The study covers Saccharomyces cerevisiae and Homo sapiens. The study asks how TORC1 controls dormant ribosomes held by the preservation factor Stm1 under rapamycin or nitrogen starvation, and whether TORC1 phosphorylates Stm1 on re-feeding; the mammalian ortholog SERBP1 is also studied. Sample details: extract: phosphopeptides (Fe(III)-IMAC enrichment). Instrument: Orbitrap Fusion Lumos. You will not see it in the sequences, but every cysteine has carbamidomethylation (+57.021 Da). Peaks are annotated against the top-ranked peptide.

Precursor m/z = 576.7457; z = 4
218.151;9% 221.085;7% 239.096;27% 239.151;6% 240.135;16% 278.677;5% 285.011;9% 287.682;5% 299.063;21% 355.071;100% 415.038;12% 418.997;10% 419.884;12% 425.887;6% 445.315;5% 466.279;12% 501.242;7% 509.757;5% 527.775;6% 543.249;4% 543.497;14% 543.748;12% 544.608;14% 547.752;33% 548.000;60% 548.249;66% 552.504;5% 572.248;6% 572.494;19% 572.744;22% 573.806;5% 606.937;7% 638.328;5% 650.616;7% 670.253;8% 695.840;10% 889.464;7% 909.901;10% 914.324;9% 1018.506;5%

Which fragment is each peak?
| m/z | ion |
|---|---|
| 218.151 | y2 +AK |
| 445.315 | y4 +KV |
| 287.682 | y5^2+ +E |
| 889.464 | y8 +GEE |
| 1018.506 | y9 +E |
| 509.757 | y9^2+ |
| 573.806 | y10^2+ +K |
| 638.328 | y11^2+ +E |
| 425.887 | y11^3+ |
| 695.840 | y12^2+ +D |
| 278.677 | y5-H2O^2+ |
| 501.242 | y9-NH3^2+ |
| 909.901 | y16-H3PO4^2+ |
| 239.151 | b2-H2O |
| 240.135 | b2-NH3 |
| 572.248 | prec-H2O^4+ |
| 572.494 | prec-NH3^4+ |
| 572.744 | prec-NH3^4+ 13C |

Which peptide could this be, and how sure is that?
QKMDS[+79.9663]DEDEKEGEEEKVAK
ID confidence: 0.99
Other possibilities: nothing close

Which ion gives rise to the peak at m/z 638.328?
The identity of the m/z 638.328 peak is y11^2+: the last 11 residues (EKEGEEEKVAK), charge 2+.

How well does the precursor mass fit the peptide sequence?
Using the theoretical m/z of 576.7451, one obtains an error of +1.1 ppm.